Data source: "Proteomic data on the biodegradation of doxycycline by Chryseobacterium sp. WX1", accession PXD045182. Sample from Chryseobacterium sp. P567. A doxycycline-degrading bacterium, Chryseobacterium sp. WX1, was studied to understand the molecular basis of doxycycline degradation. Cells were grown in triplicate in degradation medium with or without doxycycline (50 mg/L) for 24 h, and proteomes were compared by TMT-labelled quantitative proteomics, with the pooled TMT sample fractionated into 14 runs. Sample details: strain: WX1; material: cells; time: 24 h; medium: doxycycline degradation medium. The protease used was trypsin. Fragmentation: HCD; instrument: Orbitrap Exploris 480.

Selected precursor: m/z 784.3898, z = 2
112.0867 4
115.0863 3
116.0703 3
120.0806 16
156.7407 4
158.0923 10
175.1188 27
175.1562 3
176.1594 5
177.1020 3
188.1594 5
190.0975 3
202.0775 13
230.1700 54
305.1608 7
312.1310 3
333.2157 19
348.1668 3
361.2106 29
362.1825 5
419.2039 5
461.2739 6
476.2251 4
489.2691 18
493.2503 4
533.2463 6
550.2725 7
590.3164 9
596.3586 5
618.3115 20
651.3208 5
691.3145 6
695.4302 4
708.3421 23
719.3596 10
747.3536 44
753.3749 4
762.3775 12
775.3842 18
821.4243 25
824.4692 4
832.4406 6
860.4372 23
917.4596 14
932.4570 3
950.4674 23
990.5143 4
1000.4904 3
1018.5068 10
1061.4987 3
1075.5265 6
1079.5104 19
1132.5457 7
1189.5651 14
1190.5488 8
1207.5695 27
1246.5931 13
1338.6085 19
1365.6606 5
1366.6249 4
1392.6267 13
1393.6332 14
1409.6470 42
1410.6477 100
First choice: (tmt)-MQEEIGTGGGGFR (secure, 99%)
Mods: a TMT 6/10/11-plex tag on the N-terminus
Chemical formula: C63[13C]4H107N18[15N]O22S
Precursor mass error: -0.8 ppm
Intensity explained: 67%
Backbone bonds with an ion: 12 of 12
Observed mass: 1566.765 Da
Order not shown by the fragments: none
Fragment assignments: 112.0867 immonium R-NH3 | 120.0806 immonium F | 158.0923 y1-NH3 | 175.1188 y1 | 230.1700 whole tag | 305.1608 y2-NH3 | 333.2157 a1 | 361.2106 b1 | 362.1825 y3-NH3 | 419.2039 y4-NH3 | 461.2739 a2 | 476.2251 y5-NH3 | 489.2691 b2 | 493.2503 y5 | 533.2463 y6-NH3 | 550.2725 y6 | 590.3164 a3 | 618.3115 b3 | 651.3208 y7 | 691.3145 y8-NH3 | 708.3421 y8 | 719.3596 a4 | 747.3536 b4 | 775.3842 precursor-H2O++ | 821.4243 y9 | 832.4406 a5 | 860.4372 b5 | 917.4596 b6 | 932.4570 y10-H2O | 950.4674 y10 | 990.5143 a7 | 1000.4904 b7-H2O | 1018.5068 b7 | 1061.4987 y11-H2O | 1075.5265 b8 | 1079.5104 y11 | 1132.5457 b9 | 1189.5651 b10 | 1190.5488 y12-NH3 | 1207.5695 y12 | 1246.5931 b11